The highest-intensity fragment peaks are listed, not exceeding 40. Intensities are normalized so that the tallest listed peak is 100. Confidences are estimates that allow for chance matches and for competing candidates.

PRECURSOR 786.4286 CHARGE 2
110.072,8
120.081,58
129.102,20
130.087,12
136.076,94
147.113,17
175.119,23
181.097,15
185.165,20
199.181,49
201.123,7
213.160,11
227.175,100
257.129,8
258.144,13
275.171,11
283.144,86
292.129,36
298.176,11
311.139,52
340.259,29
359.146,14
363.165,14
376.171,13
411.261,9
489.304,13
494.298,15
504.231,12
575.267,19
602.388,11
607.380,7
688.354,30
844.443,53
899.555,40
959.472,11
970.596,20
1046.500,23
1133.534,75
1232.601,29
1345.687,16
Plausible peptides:
- YFYQAPSILTIQK (near certain)
Modified residues: none; Chemical formula: C76H114N16O20; Calculated monoisotopic mass: 1570.8395 Da; Backbone bonds with an ion: 7 of 12; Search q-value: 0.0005; Protein's organism: Spodoptera frugiperda; Measured neutral mass: 1570.843 Da; Stretches of unproven order: Y1-F2, Y3-Q4, P6-I8, T10-I11
Peaks accounted for: immonium F = 120.081; y1-H2O = 129.102; y1-NH3 = 130.087; immonium Y = 136.076; y1 = 147.113; y2-NH3 = 258.144; y2 = 275.171; a2 = 283.144; internal-PSI = 298.176; b2 = 311.139; internal-YQA = 363.165; internal-PSIL = 411.261; y4 = 489.304; y5 = 602.388; y8 = 899.555; y9 = 970.596

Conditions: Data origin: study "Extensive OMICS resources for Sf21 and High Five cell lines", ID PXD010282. Organisms in this study: Spodoptera frugiperda and Trichoplusia ni. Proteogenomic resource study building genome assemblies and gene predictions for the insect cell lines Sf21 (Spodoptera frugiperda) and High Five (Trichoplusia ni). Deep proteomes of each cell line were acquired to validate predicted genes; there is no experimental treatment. Experimental condition: strain: Sf21; material: cells; extract: tryptic peptides, high pH reversed-phase prefractionated; method: MaxQuant Andromeda peak list, HCD FTMS. Peptides were produced with trypsin as the protease. The software merged each recognised isotope cluster into one peak at charge 1.